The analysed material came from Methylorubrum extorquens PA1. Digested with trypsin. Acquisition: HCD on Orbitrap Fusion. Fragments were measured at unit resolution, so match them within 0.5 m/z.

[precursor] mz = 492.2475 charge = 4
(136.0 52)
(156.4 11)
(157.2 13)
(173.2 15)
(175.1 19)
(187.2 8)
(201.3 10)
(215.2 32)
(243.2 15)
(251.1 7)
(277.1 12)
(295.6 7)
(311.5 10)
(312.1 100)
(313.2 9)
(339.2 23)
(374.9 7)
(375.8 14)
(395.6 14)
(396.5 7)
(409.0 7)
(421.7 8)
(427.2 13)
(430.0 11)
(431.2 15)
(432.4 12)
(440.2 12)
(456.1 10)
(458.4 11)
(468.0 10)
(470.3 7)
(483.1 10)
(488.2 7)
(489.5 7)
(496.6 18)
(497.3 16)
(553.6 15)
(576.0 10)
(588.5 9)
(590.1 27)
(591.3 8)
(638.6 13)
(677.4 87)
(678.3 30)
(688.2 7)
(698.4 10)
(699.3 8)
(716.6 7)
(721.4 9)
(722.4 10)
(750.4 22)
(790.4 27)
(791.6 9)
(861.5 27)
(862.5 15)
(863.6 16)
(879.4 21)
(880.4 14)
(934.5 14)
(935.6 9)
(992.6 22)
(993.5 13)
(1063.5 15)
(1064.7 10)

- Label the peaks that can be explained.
  175.1 → y1
312.1 → y2
427.2 → y3
590.1 → y4
295.6 → y4++
677.4 → y5
339.2 → y5++
790.4 → y6
861.5 → y7
243.2 → b2
470.3 → b4
698.4 → b6
992.6 → b8
553.6 → b9++
215.2 → a2
136.0 → immonium Y
591.3 → y4 13C
678.3 → y5 13C
791.6 → y6 13C
993.5 → b8 13C

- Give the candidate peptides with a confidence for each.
  IEARPMMYLALSYDHR, probability 99%

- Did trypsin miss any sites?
  No, none.

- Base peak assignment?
  mz=312.1; ion=y2; description=the last 2 residues (HR), charge 1+